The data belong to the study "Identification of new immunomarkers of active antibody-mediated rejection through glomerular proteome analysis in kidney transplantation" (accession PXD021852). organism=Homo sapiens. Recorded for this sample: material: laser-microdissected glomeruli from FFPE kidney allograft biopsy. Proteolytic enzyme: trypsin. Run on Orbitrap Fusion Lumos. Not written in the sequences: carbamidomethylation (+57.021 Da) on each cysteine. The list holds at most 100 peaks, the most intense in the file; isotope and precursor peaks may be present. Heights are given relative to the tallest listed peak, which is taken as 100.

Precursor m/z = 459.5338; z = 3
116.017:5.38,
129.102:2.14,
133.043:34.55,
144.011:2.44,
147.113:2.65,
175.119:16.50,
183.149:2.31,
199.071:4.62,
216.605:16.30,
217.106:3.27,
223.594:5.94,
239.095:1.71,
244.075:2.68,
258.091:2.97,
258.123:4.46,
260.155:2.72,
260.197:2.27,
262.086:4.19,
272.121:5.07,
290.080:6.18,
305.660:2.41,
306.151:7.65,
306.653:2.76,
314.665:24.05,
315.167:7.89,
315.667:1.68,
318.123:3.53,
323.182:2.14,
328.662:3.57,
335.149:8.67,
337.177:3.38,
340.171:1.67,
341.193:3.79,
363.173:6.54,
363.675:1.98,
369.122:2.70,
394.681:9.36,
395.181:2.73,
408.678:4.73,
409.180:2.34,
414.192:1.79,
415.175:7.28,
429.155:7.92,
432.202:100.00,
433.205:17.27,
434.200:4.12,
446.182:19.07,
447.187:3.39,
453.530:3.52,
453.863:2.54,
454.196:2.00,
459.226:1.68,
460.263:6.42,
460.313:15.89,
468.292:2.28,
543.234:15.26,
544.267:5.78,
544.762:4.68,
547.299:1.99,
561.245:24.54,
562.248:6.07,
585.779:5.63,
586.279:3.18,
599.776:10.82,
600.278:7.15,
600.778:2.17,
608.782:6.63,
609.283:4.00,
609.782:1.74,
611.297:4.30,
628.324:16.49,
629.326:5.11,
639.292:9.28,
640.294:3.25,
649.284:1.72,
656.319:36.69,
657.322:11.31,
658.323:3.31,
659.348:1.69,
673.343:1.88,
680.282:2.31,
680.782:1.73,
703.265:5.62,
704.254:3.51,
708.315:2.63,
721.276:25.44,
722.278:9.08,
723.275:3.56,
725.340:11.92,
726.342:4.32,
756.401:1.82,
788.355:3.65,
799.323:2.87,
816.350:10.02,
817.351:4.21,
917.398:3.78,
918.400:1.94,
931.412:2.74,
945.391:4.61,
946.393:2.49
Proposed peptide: CT[Formyl]RPICEPCR
Match confidence: 0.50
Could also be: [Formyl]-CTRPICEPCR 0.35
Too few site-determining ions to place the modification firmly.
Measured neutral mass: 1375.580 Da
Labelled peaks (first sequence): 133.04 = a1; 175.12 = y1; 216.61 = y3^2; 217.11 = y3^2 iso1; 223.59 = b3^2; 258.09 = int(PC); 262.09 = a2; 272.12 = b4^2; 290.08 = b2; 318.12 = y2-17; 328.66 = b5^2; 335.15 = y2; 363.17 = y8^3; 408.68 = b6^2; 409.18 = b6^2 iso1; 414.19 = y3-18; 415.18 = y3-17; 429.16 = b3-17; 432.20 = y3; 433.21 = y3 iso1; 446.18 = b3; 447.19 = b3 iso1; 453.53 = precursor-18^3; 453.86 = precursor-18^3 iso1; 454.20 = precursor-18^3 iso2; 543.23 = b4; 561.25 = y4; 562.25 = y4 iso1; 599.78 = y9-18^2; 600.28 = y9-18^2 iso1; 600.78 = y9-18^2 iso2; 608.78 = y9^2; 609.28 = y9^2 iso1; 609.78 = y9^2 iso2; 628.32 = a5; 629.33 = a5 iso1; 639.29 = b5-17; 640.29 = b5-17 iso1; 656.32 = b5; 657.32 = b5 iso1; 658.32 = b5 iso2; 703.27 = y5-18; 704.25 = y5-17; 721.28 = y5; 722.28 = y5 iso1; 723.28 = y5 iso2; 788.36 = a6; 799.32 = b6-17; 816.35 = b6; 817.35 = b6 iso1; 917.40 = a7; 918.40 = a7 iso1; 931.41 = y7; 945.39 = b7; 946.39 = b7 iso1